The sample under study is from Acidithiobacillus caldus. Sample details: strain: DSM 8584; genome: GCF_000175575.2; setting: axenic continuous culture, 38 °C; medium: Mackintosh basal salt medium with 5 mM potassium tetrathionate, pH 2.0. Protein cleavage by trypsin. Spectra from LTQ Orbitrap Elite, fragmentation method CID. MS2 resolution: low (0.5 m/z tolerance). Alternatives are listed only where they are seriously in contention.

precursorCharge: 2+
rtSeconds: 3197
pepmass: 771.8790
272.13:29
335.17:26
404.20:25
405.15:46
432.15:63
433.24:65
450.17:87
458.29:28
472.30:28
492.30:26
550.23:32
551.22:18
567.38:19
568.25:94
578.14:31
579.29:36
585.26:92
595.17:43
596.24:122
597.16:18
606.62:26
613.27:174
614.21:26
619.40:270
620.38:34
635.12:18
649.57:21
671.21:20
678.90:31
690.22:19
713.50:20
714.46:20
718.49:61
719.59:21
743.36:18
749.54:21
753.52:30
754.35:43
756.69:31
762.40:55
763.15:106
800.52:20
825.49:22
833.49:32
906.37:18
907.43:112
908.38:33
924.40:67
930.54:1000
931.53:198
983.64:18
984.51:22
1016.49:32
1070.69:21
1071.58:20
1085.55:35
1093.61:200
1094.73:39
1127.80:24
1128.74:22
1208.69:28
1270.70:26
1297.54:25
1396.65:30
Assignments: y5 (619.40), y6 (718.49), y7 (833.49), y8 (930.54), y9 (1093.61), y10 (1208.69), b3 (335.17), b4 (450.17), b5 (613.27), b8 (924.40), b11 (1297.54), b12 (1396.65), b4-H2O (432.15), b4-NH3 (433.24), b5-H2O (595.17), b5-NH3 (596.24), b8-H2O (906.37), b8-NH3 (907.43), a5 (585.26), p-H2O²⁺ (763.15), b5-NH3 M+1 (597.16), b5 M+1 (614.21), y5 M+1 (620.38), y6 M+1 (719.59), b8-NH3 M+1 (908.38), y8 M+1 (931.53), y9 M+1 (1094.73)
Plausible peptides:
* YGNDYPDVPYLVK - near certain, 99%
Theoretical neutral mass: 1541.7402 Da | Mass error: +2.1 ppm | Intensity explained: 74% | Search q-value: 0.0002 | Protein's organism: Acidithiobacillus caldus | Order not shown by the fragments: Y1-N3, P9-L11